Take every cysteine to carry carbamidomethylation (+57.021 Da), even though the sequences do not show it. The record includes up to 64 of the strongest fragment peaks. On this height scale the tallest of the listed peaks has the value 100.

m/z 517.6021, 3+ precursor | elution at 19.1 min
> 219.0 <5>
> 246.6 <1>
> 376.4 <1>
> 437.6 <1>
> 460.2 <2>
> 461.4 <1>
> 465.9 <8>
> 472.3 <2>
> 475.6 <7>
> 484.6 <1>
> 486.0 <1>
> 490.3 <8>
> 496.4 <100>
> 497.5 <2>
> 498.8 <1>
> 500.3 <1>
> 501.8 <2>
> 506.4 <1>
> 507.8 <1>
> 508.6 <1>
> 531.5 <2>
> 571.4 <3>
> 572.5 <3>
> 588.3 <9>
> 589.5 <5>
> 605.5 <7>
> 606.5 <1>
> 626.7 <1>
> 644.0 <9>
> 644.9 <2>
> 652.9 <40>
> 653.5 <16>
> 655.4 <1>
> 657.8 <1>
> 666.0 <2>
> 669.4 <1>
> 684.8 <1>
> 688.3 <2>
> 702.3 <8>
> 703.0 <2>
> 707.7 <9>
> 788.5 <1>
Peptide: M[Oxidation]VENMGGKVETIVK
Assignment confidence: 0.99
PTMs: oxidation on M1
Precursor error: +0.0 ppm
Intensity explained: 36%
Peak assignments:
* 460.2 = y4
* 465.9 = y9²⁺
* 490.3 = b4
* 531.5 = y10²⁺
* 571.4 = y5-H2O
* 572.5 = y5-NH3
* 644.0 = y12-H2O²⁺
* 652.9 = y12²⁺
* 653.5 = b12²⁺
* 702.3 = y13²⁺

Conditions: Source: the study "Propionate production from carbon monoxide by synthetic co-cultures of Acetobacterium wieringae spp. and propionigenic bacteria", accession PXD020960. The study's record names Acetobacterium wieringae and Anaerotignum neopropionicum DSM 3847. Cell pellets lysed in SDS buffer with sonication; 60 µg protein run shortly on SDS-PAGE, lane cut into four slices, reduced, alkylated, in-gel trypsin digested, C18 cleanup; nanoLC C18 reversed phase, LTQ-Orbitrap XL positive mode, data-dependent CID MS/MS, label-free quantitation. Sample conditions: strain: Acetobacterium wieringae strain JM + Anaerotignum neopropionicum DSM 3847; material: cell pellet; treatment: carbon monoxide with 20 mM acetate; medium: basal medium with 1 mM formate, 0.1 g/L yeast extract, 20 mM acetate, CO/N2/CO2 (50:30:20) headspace; time: day 4; extract: SDS lysate, in-gel trypsin digest; fraction: gel slice 2. The proteins had been digested by trypsin. Peptides were fragmented with CID. Low-resolution MS/MS; allow 0.5 m/z on fragment masses.